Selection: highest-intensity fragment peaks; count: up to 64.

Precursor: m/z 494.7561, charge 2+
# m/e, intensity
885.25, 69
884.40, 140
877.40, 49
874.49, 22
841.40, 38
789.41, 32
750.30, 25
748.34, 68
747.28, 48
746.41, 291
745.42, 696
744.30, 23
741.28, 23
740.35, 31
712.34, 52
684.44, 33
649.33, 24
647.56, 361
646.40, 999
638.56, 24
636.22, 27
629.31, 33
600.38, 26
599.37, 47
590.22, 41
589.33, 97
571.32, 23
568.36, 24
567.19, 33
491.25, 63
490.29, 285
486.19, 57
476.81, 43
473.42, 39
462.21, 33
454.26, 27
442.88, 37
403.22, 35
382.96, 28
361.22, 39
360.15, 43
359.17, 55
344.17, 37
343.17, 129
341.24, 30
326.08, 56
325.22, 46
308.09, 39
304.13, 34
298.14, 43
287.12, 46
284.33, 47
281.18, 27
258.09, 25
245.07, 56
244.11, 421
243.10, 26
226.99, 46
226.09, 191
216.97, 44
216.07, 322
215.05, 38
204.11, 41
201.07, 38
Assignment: NEVGVSVER (very high)
Mods: none
Calculated monoisotopic mass: 987.4985 Da
Precursor mass error: -0.9 ppm
Matched intensity: 70%
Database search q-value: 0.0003
Order taken from the database: E8-R9
Explained peaks: 216.07 (a2), 226.09 (b2-H2O), 244.11 (b2), 287.12 (y2-NH3), 304.13 (y2), 325.22 (b3-H2O), 326.08 (b3-NH3), 343.17 (b3), 403.22 (y3), 490.29 (y4), 491.25 (y4 isotope), 571.32 (y5-H2O), 589.33 (y5), 590.22 (y5 isotope), 629.31 (y6-NH3), 646.40 (y6), 647.56 (y6 isotope), 745.42 (y7), 746.41 (y7 isotope), 874.49 (y8)

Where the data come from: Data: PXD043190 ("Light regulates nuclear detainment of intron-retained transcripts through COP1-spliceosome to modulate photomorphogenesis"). Biological source: Arabidopsis thaliana. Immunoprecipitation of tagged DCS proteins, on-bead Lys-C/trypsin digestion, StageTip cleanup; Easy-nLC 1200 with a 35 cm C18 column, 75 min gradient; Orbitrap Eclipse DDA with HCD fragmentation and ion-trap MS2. The sample: genotype: DCS5 overexpression (YFP tag); treatment: immunoprecipitation bait DCS5 (YFP tag). The proteins were cleaved with trypsin. Fragmented using HCD. Fragment masses are of low resolution, good to about 0.5 m/z.